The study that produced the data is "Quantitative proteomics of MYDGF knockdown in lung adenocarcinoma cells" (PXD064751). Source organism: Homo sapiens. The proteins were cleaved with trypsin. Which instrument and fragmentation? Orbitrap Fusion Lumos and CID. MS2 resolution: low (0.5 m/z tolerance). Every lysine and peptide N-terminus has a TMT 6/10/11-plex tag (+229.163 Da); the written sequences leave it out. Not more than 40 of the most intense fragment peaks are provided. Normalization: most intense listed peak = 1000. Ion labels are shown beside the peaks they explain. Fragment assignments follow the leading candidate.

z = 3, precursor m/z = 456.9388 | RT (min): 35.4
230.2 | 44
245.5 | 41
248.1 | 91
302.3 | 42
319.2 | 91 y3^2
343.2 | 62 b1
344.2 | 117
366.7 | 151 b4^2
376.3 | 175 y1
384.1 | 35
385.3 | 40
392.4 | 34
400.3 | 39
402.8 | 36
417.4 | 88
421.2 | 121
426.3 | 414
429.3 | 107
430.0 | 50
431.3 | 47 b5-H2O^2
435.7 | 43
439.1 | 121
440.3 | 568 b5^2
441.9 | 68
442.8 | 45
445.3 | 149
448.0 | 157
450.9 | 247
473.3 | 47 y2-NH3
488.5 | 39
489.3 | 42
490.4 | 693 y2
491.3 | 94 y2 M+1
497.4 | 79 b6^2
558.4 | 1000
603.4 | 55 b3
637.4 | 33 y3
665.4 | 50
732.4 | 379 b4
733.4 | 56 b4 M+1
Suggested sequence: ILM(ox)EFNK
Estimated confidence: likely, 80%
Precursor neutral mass: 1367.795 Da